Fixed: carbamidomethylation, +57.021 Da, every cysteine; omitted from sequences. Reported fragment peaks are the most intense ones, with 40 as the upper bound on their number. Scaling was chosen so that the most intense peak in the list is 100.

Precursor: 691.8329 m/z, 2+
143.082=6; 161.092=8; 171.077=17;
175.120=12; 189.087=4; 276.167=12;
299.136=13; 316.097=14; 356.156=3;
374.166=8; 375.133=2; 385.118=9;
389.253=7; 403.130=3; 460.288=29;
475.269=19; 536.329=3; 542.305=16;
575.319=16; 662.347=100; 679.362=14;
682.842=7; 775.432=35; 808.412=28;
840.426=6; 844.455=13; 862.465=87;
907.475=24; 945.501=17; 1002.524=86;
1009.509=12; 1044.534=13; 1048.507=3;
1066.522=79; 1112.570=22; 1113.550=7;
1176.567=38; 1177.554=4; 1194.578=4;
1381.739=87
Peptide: STQGM[+15.9949]SISDALTR 99%
Modified residues: oxidation on M5; Chemical formula: C54H95N17O23S; Calculated monoisotopic mass: 1381.6507 Da; Precursor error: +0.4 ppm; Explained intensity: 68%; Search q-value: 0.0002; Neutral mass: 1381.651 Da; Stretches of unproven order: S1-T2
Peak identities: 175.120: y1 +R | 276.167: y2 +T | 389.253: y3 +L | 460.288: y4 +A | 575.319: y5 +D | 662.347: y6 +S | 775.432: y7 +I | 862.465: y8 +S | 1009.509: y9 +M[+15.9949] | 1066.522: y10 +G | 1194.578: y11 +Q | 189.087: b2 +ST | 374.166: b4 +QG | 844.455: y8-H2O | 945.501: y9-CH4SO | 1002.524: y10-CH4SO | 1048.507: y10-H2O | 1176.567: y11-H2O | 1177.554: y11-NH3 | 171.077: b2-H2O | 299.136: b3-H2O | 356.156: b4-H2O | 161.092: a2

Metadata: The study's record names Spodoptera frugiperda and Trichoplusia ni. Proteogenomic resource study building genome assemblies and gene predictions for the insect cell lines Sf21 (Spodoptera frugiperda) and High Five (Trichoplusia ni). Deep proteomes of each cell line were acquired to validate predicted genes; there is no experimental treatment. Experimental condition: strain: High Five; material: cells; extract: tryptic peptides, high pH reversed-phase prefractionated; method: MaxQuant Andromeda peak list, HCD FTMS. Proteins were digested with trypsin. Peaks come from MaxQuant's processed lists, in which most multiply charged fragments are given as 1+.